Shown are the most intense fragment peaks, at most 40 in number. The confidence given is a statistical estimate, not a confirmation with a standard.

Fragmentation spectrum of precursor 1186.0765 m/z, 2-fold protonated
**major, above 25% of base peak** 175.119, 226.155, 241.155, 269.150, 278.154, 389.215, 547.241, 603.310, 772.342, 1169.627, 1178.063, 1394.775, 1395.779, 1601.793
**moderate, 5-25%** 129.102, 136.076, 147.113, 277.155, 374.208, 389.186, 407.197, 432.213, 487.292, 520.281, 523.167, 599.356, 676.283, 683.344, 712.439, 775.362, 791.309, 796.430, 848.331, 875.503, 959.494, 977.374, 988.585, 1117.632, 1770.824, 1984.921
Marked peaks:
147.113 → y1
278.154 → y2
407.197 → y3
520.281 → y4
683.344 → y5
796.430 → y6
959.494 → y7
1169.627 → y9
1394.775 → y11
269.150 → b2
432.213 → b3
547.241 → b4
676.283 → b5
791.309 → b6
848.331 → b7
977.374 → b8
129.102 → y1-H2O
389.186 → y3-H2O
241.155 → a2
226.155 → int. PK
277.155 → int. IY
374.208 → int. PIY
487.292 → int. PIYL
523.167 → int. YDED
599.356 → int. PKPIY
712.439 → int. PKPIYL
136.076 → imm Y
1395.779 → y11 isotope
Candidate peptides:
1. [Delta:H(2)C(2)]-IEYDEDGEPKPIYLYLEMK (confidence 90%)
Theoretical neutral mass: 2370.1341 Da; Precursor error: +1.8 ppm; Precursor neutral mass: 2370.138 Da

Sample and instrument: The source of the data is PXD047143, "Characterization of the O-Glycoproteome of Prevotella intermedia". Sample: Prevotella intermedia ATCC 25611 = DSM 20706. Sample details: strain: ATCC 25611. Peptides were produced with trypsin as the protease. The instrument in this experiment was Orbitrap Fusion Lumos.